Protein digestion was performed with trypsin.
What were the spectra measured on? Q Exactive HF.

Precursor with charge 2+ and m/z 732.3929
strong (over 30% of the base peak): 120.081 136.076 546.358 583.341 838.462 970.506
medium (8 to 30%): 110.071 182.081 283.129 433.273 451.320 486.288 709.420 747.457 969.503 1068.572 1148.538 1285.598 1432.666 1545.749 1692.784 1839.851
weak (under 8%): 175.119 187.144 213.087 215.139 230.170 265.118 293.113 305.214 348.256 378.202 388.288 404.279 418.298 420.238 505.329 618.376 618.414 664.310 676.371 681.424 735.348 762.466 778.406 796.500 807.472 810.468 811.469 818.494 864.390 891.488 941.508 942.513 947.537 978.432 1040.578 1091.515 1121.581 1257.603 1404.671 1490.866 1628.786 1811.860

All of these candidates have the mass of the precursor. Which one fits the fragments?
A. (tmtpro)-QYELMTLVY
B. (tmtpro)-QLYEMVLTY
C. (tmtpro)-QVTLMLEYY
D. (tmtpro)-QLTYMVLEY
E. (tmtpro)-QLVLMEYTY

The answer is B. Matched b and y ions: 4 for A, 8 for B, 2 for C, 6 for D and 4 for E.

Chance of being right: 99%
Matched peaks:
182.081 y1
283.129 y2
433.273 b1
546.358 b2
709.420 b3
838.462 b4
969.503 b5
1068.572 b6
265.118 y2-H2O
378.202 y3-H2O
681.424 a3
810.468 a4
941.508 a5
1040.578 a6
187.144 int LT-CO
215.139 int LT
293.113 int YE
136.076 Y immonium
305.214 whole tag